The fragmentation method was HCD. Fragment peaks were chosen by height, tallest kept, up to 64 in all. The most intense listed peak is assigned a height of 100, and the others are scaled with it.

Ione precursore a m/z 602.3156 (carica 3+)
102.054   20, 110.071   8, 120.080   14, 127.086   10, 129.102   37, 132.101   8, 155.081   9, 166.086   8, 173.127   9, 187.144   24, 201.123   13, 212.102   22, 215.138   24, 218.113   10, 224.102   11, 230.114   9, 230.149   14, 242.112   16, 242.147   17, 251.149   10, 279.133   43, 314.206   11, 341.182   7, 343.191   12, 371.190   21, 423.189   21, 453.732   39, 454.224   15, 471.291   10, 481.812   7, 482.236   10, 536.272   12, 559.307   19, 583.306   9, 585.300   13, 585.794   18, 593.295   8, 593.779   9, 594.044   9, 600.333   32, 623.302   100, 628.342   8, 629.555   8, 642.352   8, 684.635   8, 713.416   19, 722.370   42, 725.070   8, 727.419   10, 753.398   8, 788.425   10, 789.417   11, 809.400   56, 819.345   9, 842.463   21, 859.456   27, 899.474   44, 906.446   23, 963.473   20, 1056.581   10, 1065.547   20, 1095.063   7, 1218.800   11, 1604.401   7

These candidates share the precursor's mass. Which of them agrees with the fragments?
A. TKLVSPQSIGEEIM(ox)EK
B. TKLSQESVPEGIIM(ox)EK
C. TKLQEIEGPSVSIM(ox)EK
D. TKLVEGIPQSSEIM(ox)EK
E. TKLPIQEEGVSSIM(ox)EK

Answer C: TKLQEIEGPSVSIM(ox)EK.

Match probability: 99%
Fragment annotation: [(102.054, "imm. E"), (127.086, "int(GP-CO)"), (129.102, "y_1-H2O"), (155.081, "int(GP)"), (173.127, "int(SI-CO)"), (201.123, "int(SI)"), (212.102, "y_3(2+)"), (224.102, "int(GPS-H2O)"), (230.149, "b_2"), (242.112, "int(GPS)"), (242.147, "int(LQ)"), (341.182, "int(GPSV)"), (371.190, "int(LQE)"), (423.189, "y_3"), (453.732, "y_8(2+)"), (471.291, "b_4"), (482.236, "y_9(2+)"), (536.272, "y_4"), (559.307, "y_5-CH4SO"), (583.306, "b_5-NH3"), (600.333, "b_5"), (623.302, "y_5"), (713.416, "b_6"), (722.370, "y_6"), (809.400, "y_7"), (842.463, "b_7"), (899.474, "b_8"), (906.446, "y_8"), (963.473, "y_9"), (1065.547, "b_10-H2O")]